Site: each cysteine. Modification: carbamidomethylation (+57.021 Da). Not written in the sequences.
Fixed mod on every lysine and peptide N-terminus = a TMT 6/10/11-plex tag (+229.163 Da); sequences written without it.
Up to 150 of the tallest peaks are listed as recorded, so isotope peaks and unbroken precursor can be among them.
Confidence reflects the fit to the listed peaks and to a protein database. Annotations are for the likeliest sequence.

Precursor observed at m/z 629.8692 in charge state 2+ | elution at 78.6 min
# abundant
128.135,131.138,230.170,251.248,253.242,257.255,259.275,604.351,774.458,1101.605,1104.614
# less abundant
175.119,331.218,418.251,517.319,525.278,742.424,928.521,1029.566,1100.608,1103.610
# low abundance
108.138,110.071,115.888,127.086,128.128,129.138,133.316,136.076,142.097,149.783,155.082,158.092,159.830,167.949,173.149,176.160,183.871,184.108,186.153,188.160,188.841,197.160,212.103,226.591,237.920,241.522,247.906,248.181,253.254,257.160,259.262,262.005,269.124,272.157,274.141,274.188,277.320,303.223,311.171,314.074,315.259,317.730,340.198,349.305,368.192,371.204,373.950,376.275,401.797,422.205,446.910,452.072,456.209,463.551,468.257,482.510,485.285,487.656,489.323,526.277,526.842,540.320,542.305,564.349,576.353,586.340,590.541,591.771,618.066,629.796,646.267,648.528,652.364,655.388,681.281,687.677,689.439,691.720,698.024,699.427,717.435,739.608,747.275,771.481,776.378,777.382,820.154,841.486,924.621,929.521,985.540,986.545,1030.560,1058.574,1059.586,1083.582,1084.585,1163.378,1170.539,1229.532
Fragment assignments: 128.128 is reporter | 128.135 is reporter | 129.138 is reporter | 131.138 is reporter | 158.092 is y1-NH3 | 175.119 is y1 | 230.170 is cleaved tag | 257.160 is y2-NH3 | 269.124 is int(GPN) | 274.141 is int(SVS) | 274.188 is y2 | 303.223 is a1 | 311.171 is int(PNV) | 331.218 is b1 | 368.192 is int(GPNV) | 371.204 is y3-NH3 | 418.251 is b2 | 468.257 is y4-NH3 | 485.285 is y4 | 489.323 is a3 | 517.319 is b3 | 525.278 is y5-NH3 | 526.277 is y5-NH3 isotope | 542.305 is y5 | 576.353 is a4 | 586.340 is b4-H2O | 604.351 is b4 | 655.388 is y6 | 689.439 is a5 | 699.427 is b5-H2O | 717.435 is b5 | 742.424 is y7 | 774.458 is b6 | 841.486 is y8 | 928.521 is y9 | 929.521 is y9 isotope
Leading candidate: TSVSIGPNVR
Reliability: 99%
Modified residues: only the fixed ones
Chemical formula: C51[13C]4H96N15[15N]O17
Calculated monoisotopic mass: 1257.7244 Da
Cleavages seen: 8 of 9
Protein: ADP-ribosylation factor 1 (MGAL_10B027384, A0A8B6D0Q7)
Protein positions: 62-71
Species: Mytilus galloprovincialis

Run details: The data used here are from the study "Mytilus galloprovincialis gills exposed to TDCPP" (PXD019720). Organism(s): Mytilus galloprovincialis. Sample conditions: run type: fraction series; material: gills; mixed conditions: control, solvent control (acetone) and TDCPP 10 µg/L at 7 and 28 days; extract: high pH reversed-phase peptide fraction; fraction: fraction 6. The enzyme used for digestion was trypsin. Instrument | LTQ Orbitrap Elite.